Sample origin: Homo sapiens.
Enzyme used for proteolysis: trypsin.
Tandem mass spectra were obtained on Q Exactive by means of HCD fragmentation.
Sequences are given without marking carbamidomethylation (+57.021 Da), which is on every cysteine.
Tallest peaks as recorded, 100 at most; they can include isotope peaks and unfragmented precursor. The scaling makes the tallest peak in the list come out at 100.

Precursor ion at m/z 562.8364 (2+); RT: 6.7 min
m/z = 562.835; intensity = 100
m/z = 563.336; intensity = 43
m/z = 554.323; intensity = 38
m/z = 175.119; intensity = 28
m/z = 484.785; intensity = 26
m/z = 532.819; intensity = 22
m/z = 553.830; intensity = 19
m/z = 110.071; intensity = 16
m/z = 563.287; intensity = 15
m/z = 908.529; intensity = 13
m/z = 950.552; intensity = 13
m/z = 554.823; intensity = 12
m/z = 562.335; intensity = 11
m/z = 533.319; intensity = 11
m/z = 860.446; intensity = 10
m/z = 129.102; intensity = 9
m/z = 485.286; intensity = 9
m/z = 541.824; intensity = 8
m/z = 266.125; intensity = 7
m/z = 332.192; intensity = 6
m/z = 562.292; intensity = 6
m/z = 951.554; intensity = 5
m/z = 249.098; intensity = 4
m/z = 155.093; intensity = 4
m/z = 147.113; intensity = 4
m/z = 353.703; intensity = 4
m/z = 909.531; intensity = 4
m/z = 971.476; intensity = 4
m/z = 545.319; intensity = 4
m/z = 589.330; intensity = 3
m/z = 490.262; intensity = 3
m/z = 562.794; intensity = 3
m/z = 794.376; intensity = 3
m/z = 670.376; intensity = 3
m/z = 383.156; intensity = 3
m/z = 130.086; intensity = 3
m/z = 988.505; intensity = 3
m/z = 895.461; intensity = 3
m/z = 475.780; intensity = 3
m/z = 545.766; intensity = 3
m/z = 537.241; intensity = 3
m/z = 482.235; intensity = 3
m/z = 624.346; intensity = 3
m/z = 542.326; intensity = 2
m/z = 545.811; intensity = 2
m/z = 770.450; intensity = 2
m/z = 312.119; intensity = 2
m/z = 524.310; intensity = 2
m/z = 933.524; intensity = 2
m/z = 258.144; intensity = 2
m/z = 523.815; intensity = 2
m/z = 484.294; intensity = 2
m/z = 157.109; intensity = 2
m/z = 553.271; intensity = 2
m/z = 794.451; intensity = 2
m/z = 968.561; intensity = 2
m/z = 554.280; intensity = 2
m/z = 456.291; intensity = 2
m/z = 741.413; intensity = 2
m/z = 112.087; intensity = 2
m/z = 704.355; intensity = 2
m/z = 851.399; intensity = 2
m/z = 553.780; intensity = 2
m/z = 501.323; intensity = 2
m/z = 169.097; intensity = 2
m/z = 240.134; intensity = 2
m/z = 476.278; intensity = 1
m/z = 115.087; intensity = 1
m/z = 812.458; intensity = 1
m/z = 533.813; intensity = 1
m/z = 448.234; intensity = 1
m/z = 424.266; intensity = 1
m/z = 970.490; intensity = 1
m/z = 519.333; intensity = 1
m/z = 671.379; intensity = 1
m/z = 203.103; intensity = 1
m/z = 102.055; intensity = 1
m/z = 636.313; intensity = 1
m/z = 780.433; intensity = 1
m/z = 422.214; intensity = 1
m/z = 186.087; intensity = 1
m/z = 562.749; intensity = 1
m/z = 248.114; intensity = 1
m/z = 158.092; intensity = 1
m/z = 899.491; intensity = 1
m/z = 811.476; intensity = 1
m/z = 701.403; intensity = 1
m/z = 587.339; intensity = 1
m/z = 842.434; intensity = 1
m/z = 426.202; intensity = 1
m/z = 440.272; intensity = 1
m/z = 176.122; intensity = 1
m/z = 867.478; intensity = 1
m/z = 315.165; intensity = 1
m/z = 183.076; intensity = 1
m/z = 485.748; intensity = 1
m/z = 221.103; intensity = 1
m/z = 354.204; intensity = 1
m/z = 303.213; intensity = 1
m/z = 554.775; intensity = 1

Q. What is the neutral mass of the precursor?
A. Neutral mass = 2 × (m/z − 1.00728) = 1123.658 Da.

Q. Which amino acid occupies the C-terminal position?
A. Arginine (R).

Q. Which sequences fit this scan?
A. {"APVRAEAVRR": "probable"}

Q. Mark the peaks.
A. {"102.055": "immonium E", "112.087": "immonium R-NH3", "157.109": "y1-H2O", "158.092": "y1-NH3", "169.097": "b2", "175.119": "y1", "176.122": "y1 isotope", "424.266": "b4", "475.780": "b9^2", "476.278": "b9^2 isotope", "484.294": "y4-NH3", "501.323": "y4", "553.830": "precursor-H2O^2", "554.323": "precursor-NH3^2", "554.823": "precursor-NH3^2 isotope", "562.835": "precursor^2", "563.336": "precursor^2 isotope", "624.346": "b6", "701.403": "y6", "794.451": "b8", "933.524": "b9-NH3", "950.552": "b9", "951.554": "b9 isotope"}

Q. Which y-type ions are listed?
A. y1, y4 and y6.

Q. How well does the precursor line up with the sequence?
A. The theoretical m/z is 562.8360, which gives an error of +0.7 ppm.

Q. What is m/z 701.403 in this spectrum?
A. Assignment for m/z 701.403: y6, i.e. the last 6 residues (AEAVRR), charge 1+.